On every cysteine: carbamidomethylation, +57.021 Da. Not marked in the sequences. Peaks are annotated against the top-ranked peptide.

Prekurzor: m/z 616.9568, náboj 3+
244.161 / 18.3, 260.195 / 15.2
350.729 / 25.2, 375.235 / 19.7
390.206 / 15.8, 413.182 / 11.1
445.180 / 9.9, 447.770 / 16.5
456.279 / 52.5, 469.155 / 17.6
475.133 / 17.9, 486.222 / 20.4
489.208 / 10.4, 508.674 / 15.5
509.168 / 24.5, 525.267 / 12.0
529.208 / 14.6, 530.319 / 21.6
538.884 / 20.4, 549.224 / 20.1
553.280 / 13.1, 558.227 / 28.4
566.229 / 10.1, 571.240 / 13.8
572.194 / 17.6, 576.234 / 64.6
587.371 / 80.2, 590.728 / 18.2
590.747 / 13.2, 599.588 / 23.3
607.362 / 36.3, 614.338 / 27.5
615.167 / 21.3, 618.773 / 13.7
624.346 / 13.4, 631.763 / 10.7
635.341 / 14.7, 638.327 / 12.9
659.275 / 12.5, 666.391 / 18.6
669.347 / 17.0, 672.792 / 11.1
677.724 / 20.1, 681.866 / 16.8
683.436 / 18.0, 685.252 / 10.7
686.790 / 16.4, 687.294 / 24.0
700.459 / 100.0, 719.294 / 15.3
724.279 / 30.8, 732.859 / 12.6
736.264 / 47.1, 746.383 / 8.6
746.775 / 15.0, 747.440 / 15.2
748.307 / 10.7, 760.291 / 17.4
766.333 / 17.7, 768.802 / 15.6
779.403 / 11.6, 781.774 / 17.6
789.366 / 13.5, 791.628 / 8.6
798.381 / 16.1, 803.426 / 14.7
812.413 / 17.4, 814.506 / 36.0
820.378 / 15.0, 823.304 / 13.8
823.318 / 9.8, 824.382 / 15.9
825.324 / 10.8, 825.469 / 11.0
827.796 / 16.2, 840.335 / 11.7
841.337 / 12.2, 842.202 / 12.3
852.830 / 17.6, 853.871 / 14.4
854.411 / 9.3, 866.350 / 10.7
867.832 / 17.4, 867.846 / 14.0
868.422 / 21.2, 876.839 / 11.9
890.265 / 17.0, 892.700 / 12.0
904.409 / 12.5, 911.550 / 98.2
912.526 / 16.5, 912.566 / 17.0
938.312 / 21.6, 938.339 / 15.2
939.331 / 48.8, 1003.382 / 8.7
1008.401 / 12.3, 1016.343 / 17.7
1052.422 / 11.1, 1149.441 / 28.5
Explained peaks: y2 at 260.195, y5 at 587.371, y6 at 700.459, y6++ at 350.729, y7 at 814.506, y8 at 911.550, y8++ at 456.279, b4 at 413.182, b5 at 576.234, b6 at 736.264, b7 at 823.304, b8 at 938.339, b10 at 1149.441, b11++ at 631.763, y6-NH3 at 683.436, y8-NH3++ at 447.770, b5-H2O at 558.227, b12-NH3++ at 672.792
Proposed peptides:
1) THSSYCSDPNLVLDLK: 0.99
Modified residues: only the fixed ones
Chemical formula: C79H125N21O28S
Precursor error: -12.9 ppm
Matched intensity: 34%
Backbone bonds with an ion: 9 of 15
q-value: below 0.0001
From protein: Exocyst complex component 6B (EXOC6B, Q9Y2D4)
Order not fixed by the main ion series: T1-S4, V12-D14, L15-K16

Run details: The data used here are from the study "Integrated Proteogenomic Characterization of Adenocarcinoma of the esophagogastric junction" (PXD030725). This one is from Homo sapiens. Sample details: material: esophagogastric junction tissue. Digestion was done with trypsin. The measurements were made on autoflex.